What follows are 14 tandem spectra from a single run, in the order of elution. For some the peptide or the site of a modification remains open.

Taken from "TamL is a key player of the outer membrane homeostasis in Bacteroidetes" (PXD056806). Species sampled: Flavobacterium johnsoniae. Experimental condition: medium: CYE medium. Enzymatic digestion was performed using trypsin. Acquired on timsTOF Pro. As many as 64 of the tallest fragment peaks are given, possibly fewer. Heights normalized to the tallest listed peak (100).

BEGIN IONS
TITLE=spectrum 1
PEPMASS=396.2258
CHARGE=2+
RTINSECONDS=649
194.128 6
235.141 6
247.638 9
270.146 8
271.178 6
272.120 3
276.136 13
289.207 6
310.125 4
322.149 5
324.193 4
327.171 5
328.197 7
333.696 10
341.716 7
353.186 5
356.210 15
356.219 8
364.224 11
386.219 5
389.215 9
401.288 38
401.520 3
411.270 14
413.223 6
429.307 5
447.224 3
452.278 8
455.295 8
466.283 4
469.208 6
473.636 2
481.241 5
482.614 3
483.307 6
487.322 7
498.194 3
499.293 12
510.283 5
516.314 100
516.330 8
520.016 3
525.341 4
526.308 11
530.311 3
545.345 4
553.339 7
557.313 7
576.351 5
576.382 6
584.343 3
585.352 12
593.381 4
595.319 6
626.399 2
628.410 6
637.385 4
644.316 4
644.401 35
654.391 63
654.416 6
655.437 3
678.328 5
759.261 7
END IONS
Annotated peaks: [(516.314, "y(4)"), (276.136, "b(3)"), (389.215, "b(4)"), (271.178, "y(2)-NH3"), (499.293, "y(4)-NH3")]
Candidate: AFGIDIR (50%); something else (50%)

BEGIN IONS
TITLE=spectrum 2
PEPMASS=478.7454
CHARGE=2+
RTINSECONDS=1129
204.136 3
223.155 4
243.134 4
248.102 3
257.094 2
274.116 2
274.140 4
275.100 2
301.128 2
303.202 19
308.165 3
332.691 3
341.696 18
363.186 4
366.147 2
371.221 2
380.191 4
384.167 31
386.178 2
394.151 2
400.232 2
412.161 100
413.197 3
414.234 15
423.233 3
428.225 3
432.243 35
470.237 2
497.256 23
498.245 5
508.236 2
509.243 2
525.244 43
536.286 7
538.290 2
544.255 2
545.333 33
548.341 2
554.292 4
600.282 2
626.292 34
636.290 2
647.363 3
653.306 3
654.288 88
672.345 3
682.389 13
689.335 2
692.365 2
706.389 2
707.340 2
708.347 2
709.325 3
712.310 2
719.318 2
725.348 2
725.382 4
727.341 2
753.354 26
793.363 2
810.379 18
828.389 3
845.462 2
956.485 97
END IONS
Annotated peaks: [(204.136, "y(2)"), (303.202, "y(3)"), (432.243, "y(4)"), (545.333, "y(5)"), (682.389, "y(6)"), (341.696, "y(6)²⁺"), (845.462, "y(7)"), (423.233, "y(7)²⁺"), (275.100, "b(2)"), (412.161, "b(3)"), (525.244, "b(4)"), (654.288, "b(5)"), (753.354, "b(6)"), (810.379, "b(7)"), (414.234, "y(4)-H2O"), (332.691, "y(6)-H2O²⁺"), (257.094, "b(2)-H2O"), (394.151, "b(3)-H2O"), (636.290, "b(5)-H2O"), (793.363, "b(7)-NH3"), (384.167, "a(3)"), (626.292, "a(5)"), (470.237, "prec-NH3²⁺"), (956.485, "prec"), (243.134, "int IE"), (301.128, "int YH"), (380.191, "int HIE")]
Candidate: (pyro)-QYHIEVGK (99%)

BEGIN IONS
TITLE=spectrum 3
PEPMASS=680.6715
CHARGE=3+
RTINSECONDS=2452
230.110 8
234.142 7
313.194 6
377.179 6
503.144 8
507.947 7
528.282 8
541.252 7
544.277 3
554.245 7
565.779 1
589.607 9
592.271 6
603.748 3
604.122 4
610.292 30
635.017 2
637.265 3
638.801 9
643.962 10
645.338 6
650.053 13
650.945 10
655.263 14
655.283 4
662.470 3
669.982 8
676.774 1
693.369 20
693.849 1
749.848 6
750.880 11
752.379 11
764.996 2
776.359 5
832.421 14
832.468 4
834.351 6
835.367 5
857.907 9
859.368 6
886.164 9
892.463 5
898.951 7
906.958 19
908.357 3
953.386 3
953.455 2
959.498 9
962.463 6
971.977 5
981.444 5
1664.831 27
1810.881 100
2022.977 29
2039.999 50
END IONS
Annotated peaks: [(234.142, "y(2)"), (959.498, "y(9)"), (693.369, "y(13)²⁺"), (750.880, "y(14)²⁺"), (832.421, "y(15)²⁺"), (1810.881, "y(16)"), (230.110, "b(2)"), (377.179, "b(3)"), (655.263, "b(5)"), (953.386, "b(8)"), (541.252, "b(9)²⁺"), (637.265, "b(5)-H2O")]
Candidate: TQFYDPNSKEPSTPITSK (90%)

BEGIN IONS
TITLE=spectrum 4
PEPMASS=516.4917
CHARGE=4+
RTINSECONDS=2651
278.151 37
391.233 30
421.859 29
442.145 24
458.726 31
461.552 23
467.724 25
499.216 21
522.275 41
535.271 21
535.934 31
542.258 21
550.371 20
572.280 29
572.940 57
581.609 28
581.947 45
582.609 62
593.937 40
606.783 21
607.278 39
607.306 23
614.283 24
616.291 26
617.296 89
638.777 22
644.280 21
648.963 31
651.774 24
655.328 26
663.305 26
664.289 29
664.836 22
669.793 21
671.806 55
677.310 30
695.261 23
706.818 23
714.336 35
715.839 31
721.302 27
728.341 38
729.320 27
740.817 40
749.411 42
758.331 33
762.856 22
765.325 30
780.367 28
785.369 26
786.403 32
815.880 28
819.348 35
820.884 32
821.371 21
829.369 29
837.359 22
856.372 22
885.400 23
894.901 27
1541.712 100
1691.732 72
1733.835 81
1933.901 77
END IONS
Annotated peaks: [(278.151, "y(2)"), (391.233, "y(3)"), (522.275, "y(4)"), (467.724, "y(7)²⁺"), (535.271, "y(12)³⁺"), (616.291, "y(14)³⁺"), (1933.901, "y(15)"), (458.726, "y(7)-H2O²⁺"), (669.793, "b(11)-NH3²⁺")]
Candidate: ESNENRENRPEWMIMK (90%)

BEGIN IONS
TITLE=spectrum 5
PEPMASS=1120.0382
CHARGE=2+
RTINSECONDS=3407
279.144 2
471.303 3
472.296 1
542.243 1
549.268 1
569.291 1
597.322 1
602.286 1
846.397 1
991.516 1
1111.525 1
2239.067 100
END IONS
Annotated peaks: [(471.303, "y(4)"), (549.268, "b(5)"), (602.286, "b(6)-H2O"), (1111.525, "prec-NH3²⁺"), (2239.067, "prec")]
Candidate: TNVSFAVLGTEESC(cam)TGDPAKR (60%); something else (40%)

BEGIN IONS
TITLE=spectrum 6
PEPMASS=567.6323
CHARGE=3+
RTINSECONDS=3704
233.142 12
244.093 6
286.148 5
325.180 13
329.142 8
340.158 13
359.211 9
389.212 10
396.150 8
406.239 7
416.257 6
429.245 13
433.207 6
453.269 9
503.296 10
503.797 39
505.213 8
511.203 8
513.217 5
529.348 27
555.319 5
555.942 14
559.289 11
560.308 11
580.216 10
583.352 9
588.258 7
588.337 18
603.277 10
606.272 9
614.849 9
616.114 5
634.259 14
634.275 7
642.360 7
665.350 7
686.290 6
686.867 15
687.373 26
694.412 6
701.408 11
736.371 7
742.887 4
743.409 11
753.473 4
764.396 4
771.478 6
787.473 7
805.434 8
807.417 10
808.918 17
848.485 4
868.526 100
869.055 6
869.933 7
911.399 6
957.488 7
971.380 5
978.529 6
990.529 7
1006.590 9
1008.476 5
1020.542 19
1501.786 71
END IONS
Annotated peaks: [(416.257, "y(4)"), (529.348, "y(5)"), (771.478, "y(7)"), (868.526, "y(8)"), (503.296, "y(9)²⁺"), (686.867, "y(12)²⁺"), (1501.786, "y(13)"), (329.142, "b(3)"), (286.148, "y(3)-NH3"), (753.473, "y(7)-H2O"), (742.887, "y(13)-NH3²⁺"), (453.269, "int PEII")]
Candidate: AQEFGYHPEIILAGR (99%)

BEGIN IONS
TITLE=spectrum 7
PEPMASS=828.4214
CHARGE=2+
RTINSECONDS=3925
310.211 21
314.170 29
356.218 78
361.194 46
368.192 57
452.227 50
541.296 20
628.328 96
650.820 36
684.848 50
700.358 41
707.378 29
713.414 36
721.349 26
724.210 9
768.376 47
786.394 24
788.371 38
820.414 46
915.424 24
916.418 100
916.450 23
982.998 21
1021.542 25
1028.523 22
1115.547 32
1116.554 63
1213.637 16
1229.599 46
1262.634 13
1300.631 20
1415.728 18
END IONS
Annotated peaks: [(786.394, "y(7)"), (915.424, "y(8)"), (1028.523, "y(9)"), (1115.547, "y(10)"), (1229.599, "y(11)"), (1300.631, "y(12)"), (650.820, "y(12)²⁺"), (356.218, "b(3)"), (541.296, "b(5)"), (628.328, "b(6)"), (452.227, "y(4)-NH3"), (768.376, "y(7)-H2O")]
Candidate: EIIANSIESVMNAHK (90%)

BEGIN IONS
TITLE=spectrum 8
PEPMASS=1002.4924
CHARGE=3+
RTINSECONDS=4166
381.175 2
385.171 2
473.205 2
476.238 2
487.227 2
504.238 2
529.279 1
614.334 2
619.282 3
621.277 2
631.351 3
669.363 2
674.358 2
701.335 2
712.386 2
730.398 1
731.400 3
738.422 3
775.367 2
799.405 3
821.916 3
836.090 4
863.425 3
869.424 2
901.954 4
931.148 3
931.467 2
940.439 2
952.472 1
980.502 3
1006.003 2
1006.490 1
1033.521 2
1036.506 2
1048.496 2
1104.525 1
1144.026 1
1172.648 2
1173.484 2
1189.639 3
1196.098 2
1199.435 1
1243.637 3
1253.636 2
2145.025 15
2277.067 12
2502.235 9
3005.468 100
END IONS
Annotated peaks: [(619.282, "y(5)"), (869.424, "y(7)"), (821.916, "y(14)²⁺"), (2145.025, "y(20)"), (2502.235, "y(23)"), (504.238, "b(5)"), (730.398, "b(7)"), (1033.521, "b(20)²⁺"), (473.205, "y(4)-NH3"), (712.386, "b(7)-H2O"), (476.238, "a(5)"), (3005.468, "prec")]
Candidate: TDSTVLLMGETGTGKEVFAQAIHENSNR (90%)

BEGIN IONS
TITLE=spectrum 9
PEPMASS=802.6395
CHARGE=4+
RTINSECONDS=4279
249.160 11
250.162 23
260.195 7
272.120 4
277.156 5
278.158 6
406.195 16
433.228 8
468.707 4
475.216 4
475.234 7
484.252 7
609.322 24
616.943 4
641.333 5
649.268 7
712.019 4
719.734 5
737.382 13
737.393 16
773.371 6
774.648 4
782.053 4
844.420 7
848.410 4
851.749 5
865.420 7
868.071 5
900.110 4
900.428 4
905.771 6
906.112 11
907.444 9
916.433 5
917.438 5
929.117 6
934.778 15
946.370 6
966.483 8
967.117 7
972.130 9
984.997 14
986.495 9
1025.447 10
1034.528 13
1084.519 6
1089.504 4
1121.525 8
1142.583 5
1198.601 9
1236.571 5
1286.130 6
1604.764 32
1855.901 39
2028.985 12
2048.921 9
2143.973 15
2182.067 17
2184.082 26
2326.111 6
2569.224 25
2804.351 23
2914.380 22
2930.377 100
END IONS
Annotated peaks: [(260.195, "y(2)"), (609.322, "y(5)"), (737.382, "y(6)"), (433.228, "y(7)²⁺"), (966.483, "y(8)"), (1855.901, "y(17)"), (984.997, "y(18)²⁺"), (1034.528, "y(19)²⁺"), (1198.601, "y(22)²⁺"), (905.771, "y(25)³⁺"), (934.778, "y(26)³⁺"), (277.156, "b(2)"), (406.195, "b(3)"), (1025.447, "b(9)"), (1121.525, "b(21)²⁺"), (848.410, "y(7)-NH3"), (475.234, "y(8)-NH3²⁺"), (773.371, "y(14)-NH3²⁺"), (2914.380, "y(27)-NH3"), (475.216, "b(4)-H2O"), (2930.377, "b(27)-H2O"), (249.160, "a(2)"), (906.112, "y(25)³⁺+i")]
Candidate: YLESFGDNVDVLGVHHSTGDVTQQSFDIK (90%)

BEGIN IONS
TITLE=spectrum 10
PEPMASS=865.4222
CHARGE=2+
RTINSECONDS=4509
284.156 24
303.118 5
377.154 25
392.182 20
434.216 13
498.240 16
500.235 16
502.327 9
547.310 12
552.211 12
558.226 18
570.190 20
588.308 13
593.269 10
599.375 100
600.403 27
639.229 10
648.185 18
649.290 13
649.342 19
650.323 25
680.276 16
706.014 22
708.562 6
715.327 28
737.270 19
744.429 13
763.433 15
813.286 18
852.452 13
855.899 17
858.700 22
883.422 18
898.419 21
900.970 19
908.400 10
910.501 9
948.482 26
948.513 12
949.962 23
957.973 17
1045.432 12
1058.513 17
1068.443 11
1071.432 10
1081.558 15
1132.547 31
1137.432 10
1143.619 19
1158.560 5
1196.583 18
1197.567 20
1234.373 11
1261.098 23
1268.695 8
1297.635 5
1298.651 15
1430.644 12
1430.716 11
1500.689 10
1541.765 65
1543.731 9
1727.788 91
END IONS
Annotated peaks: [(502.327, "y(4)"), (599.375, "y(5)"), (1081.558, "y(9)"), (1196.583, "y(10)"), (1297.635, "y(11)"), (1541.765, "y(13)"), (649.290, "b(6)"), (744.429, "y(6)-H2O"), (284.156, "b(3)-H2O")]
Candidate: STIMTDGDFYPELLK (90%)

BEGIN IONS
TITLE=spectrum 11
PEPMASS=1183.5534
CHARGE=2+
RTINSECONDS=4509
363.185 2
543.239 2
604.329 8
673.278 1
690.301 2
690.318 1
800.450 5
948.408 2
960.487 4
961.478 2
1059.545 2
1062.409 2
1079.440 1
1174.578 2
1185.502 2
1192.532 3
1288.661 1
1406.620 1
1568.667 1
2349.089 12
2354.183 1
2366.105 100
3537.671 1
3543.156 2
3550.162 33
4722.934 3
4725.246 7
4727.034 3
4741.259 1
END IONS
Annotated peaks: [(363.185, "y(3)"), (604.329, "y(6)"), (800.450, "y(8)"), (960.487, "y(9)"), (1059.545, "y(10)"), (1174.578, "y(11)"), (543.239, "b(5)"), (690.301, "b(6)"), (948.408, "b(9)"), (1079.440, "b(10)"), (1192.532, "b(11)"), (1406.620, "b(13)"), (673.278, "b(6)-NH3"), (1062.409, "b(10)-NH3"), (2366.105, "prec")]
Candidate: AIDNEFSGNMIDVC(cam)PVGALTDK (90%)

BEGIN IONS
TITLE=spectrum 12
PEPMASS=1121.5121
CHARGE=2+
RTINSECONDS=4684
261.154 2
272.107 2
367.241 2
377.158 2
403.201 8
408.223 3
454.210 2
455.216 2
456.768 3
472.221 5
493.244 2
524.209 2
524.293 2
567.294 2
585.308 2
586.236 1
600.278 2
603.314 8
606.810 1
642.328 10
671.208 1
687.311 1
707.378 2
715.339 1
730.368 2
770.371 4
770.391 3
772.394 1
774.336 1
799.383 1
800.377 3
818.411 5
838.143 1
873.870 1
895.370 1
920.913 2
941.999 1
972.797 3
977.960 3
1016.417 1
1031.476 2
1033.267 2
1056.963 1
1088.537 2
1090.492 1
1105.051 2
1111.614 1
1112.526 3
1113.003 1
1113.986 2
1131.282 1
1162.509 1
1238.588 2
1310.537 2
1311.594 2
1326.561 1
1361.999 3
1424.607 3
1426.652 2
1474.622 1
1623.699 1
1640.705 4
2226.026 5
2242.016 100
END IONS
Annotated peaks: [(261.154, "y(2)"), (408.223, "y(3)"), (642.328, "y(5)"), (770.391, "y(6)"), (1424.607, "y(11)"), (403.201, "b(4)"), (603.314, "b(6)"), (818.411, "b(8)"), (1162.509, "b(11)"), (272.107, "b(3)-H2O"), (472.221, "b(5)-H2O"), (585.308, "b(6)-H2O"), (1112.526, "prec-H2O²⁺"), (1113.003, "prec-NH3²⁺"), (2242.016, "prec")]
Candidate: MSALSISQNDDYFQSFFNK (90%)

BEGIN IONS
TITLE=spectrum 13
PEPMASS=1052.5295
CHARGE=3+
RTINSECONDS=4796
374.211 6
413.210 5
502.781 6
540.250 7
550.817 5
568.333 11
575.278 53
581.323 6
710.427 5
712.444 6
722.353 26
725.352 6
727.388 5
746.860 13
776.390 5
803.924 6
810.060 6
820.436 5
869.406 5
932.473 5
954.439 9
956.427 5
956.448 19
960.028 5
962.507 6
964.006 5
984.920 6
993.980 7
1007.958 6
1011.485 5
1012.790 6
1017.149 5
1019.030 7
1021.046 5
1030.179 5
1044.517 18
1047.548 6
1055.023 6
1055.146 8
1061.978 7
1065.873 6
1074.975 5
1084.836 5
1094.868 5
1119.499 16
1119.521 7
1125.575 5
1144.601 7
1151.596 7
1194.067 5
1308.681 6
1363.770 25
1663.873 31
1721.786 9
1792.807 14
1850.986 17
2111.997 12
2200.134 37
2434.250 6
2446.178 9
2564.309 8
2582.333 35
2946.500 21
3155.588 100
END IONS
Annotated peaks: [(575.278, "y(5)"), (722.353, "y(6)"), (869.406, "y(7)"), (956.448, "y(8)"), (1119.521, "y(9)"), (746.860, "y(12)²⁺"), (1721.786, "y(15)"), (1792.807, "y(16)"), (954.439, "y(17)²⁺"), (2446.178, "y(22)"), (710.427, "b(7)"), (568.333, "b(11)²⁺"), (1363.770, "b(13)"), (1663.873, "b(17)"), (962.507, "b(19)²⁺"), (1019.030, "b(20)²⁺"), (2200.134, "b(21)"), (2434.250, "b(23)"), (502.781, "b(10)-H2O²⁺"), (2564.309, "b(24)-NH3"), (3155.588, "prec"), (374.211, "int PYI")]
Candidate: RVGALNVPQSIIDAGGDPYIYSFFPESSR (90%)

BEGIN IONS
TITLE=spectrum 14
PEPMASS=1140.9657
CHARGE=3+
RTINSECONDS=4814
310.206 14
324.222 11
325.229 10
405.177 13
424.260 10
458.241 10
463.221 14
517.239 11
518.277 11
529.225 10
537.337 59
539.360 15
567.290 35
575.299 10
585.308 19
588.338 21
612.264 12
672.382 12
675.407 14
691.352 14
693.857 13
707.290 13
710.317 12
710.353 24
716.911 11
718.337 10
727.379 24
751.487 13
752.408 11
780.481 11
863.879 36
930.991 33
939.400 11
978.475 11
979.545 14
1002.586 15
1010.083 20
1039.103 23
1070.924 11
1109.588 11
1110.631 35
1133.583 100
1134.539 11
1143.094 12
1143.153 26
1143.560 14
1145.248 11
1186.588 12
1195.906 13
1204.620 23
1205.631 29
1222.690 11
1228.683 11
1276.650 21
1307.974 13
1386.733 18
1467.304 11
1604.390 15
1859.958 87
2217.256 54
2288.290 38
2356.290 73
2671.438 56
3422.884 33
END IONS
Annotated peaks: [(588.338, "y(5)"), (1133.583, "y(10)"), (567.290, "y(10)²⁺"), (1204.620, "y(11)"), (1859.958, "y(17)"), (1604.390, "y(29)²⁺"), (424.260, "b(4)"), (537.337, "b(5)"), (2217.256, "b(20)"), (2288.290, "b(21)"), (1228.683, "b(23)²⁺"), (1186.588, "y(11)-H2O"), (693.857, "y(13)-NH3²⁺"), (585.308, "int PLVM(ox)Q"), (1205.631, "y(11)+i")]
Candidate: NVPLILTPLTKEEIPLVM(ox)QAAPADVYAQIEK (90%)